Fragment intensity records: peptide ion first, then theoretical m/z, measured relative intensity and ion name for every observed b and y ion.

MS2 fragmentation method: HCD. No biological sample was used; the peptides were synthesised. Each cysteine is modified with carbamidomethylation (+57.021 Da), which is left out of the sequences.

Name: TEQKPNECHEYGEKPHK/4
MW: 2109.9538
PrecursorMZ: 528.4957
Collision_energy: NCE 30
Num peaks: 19
147.113 20 y1
231.098 72 b2
381.224 30 y3
418.512 9 b10+++
428.865 10 y10+++
429.727 25 y7++
494.248 10 y8++
509.319 8 y4
542.244 28 y13+++
562.778 17 y9++
584.942 19 y14+++
627.264 20 b10++
627.628 47 y15+++
642.793 12 y10++
655.623 21 b16+++
670.643 29 y16+++
695.383 16 y6
812.862 100 y13++
858.447 22 y7

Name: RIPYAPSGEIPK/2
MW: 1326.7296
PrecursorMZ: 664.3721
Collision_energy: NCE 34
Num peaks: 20
147.113 14 y1
244.166 78 y2
270.192 4 b2
349.703 1 b6++
357.250 4 y3
393.219 1 b7++
421.730 1 b8++
486.251 2 b9++
529.779 1 y10++
530.309 3 b4
543.314 1 y5
601.346 16 b5
727.398 2 y7
785.430 2 b7
798.436 1 y8
842.452 9 b8
971.495 100 b9
1058.552 1 y10
1084.579 28 b10
1171.636 1 y11

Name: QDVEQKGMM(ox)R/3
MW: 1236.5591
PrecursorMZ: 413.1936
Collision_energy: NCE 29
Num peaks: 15
175.119 15 y1
227.101 2 y3++
244.093 7 b2
319.659 25 y5++
322.154 14 y2
383.689 14 y6++
448.210 31 y7++
453.195 16 y3
472.204 2 b4
497.744 25 y8++
510.216 100 y4
555.258 16 y9++
638.311 33 y5
766.370 9 y6
895.412 4 y7

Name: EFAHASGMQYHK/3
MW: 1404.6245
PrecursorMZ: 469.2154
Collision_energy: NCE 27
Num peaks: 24
147.113 34 y1
224.121 8 y3++
277.118 9 b2
284.172 52 y2
288.150 12 y4++
353.671 18 y5++
382.181 17 y6++
425.697 32 y7++
447.235 94 y3
461.216 60 y8++
485.214 4 b4
529.745 88 y9++
556.251 12 b5
565.264 89 y10++
575.294 100 y4
630.267 27 b11++
638.798 28 y11++
643.283 1 b6
700.305 15 b7
706.334 19 y5
763.356 27 y6
831.345 9 b8
850.388 26 y7
921.425 28 y8